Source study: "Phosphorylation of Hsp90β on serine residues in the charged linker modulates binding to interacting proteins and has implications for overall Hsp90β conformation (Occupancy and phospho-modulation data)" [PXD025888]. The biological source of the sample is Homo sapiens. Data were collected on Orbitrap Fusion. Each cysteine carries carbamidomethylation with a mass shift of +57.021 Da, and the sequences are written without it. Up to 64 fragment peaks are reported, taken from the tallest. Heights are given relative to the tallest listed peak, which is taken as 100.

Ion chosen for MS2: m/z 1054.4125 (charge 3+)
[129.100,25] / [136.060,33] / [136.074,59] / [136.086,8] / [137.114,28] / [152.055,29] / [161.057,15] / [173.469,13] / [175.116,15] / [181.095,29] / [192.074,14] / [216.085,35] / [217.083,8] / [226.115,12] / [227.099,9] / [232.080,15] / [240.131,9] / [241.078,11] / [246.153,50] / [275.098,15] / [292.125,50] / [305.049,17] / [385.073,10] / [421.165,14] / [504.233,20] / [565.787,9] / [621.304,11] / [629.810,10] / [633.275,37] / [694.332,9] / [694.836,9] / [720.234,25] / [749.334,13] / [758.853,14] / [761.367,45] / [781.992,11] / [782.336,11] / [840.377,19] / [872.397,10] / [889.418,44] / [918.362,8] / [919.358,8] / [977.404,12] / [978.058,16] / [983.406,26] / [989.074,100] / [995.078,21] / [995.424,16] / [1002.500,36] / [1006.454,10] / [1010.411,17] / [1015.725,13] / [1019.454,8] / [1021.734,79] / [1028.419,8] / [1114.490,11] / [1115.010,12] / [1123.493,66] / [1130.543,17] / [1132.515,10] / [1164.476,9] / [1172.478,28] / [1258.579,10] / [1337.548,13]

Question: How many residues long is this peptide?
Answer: 24 residues in total.

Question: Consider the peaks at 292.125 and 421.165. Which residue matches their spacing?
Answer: The match is glutamate (E): gap 129.040, residue mass 129.043.

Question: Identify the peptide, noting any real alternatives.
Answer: YQEDS(ph)DPERS(ph)DYEEQQLQKEEEAR (99%)

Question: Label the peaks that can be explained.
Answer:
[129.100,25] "n/a" / [136.060,33] "n/a" / [136.074,59] "imm. Y" / [136.086,8] "n/a" / [137.114,28] "n/a" / [152.055,29] "n/a" / [161.057,15] "n/a" / [173.469,13] "n/a" / [175.116,15] "y1" / [181.095,29] "n/a" / [192.074,14] "n/a" / [216.085,35] "n/a" / [217.083,8] "n/a" / [226.115,12] "n/a" / [227.099,9] "PE internal" / [232.080,15] "n/a" / [240.131,9] "n/a" / [241.078,11] "n/a" / [246.153,50] "y2" / [275.098,15] "b2-NH3" / [292.125,50] "b2" / [305.049,17] "n/a" / [385.073,10] "n/a" / [421.165,14] "b3" / [504.233,20] "y4" / [565.787,9] "y9²⁺" / [621.304,11] "y10-NH3²⁺" / [629.810,10] "y10²⁺" / [633.275,37] "y5" / [694.332,9] "y11²⁺" / [694.836,9] "y11²⁺ M+1" / [720.234,25] "b6-H3PO4" / [749.334,13] "n/a" / [758.853,14] "y12²⁺" / [761.367,45] "y6" / [781.992,11] "n/a" / [782.336,11] "n/a" / [840.377,19] "y13²⁺" / [872.397,10] "y7-NH3" / [889.418,44] "y7" / [918.362,8] "n/a" / [919.358,8] "n/a" / [977.404,12] "n/a" / [978.058,16] "n/a" / [983.406,26] "n/a" / [989.074,100] "n/a" / [995.078,21] "n/a" / [995.424,16] "n/a" / [1002.500,36] "y8" / [1006.454,10] "n/a" / [1010.411,17] "n/a" / [1015.725,13] "n/a" / [1019.454,8] "n/a" / [1021.734,79] "precursor-H3PO4³⁺" / [1028.419,8] "n/a" / [1114.490,11] "n/a" / [1115.010,12] "n/a" / [1123.493,66] "y18-H3PO4²⁺" / [1130.543,17] "y9" / [1132.515,10] "n/a" / [1164.476,9] "n/a" / [1172.478,28] "y18²⁺" / [1258.579,10] "n/a" / [1337.548,13] "n/a"

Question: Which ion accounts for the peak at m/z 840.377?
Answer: For m/z 840.377, the assignment is y13²⁺: the last 13 residues (YEEQQLQKEEEAR), charge 2+.

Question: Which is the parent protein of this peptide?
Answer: RNA demethylase ALKBH5 (ALKBH5, Q6P6C2), residues 60 to 83.

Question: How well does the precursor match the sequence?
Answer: Theoretical m/z 1054.4134; mass error -0.8 ppm.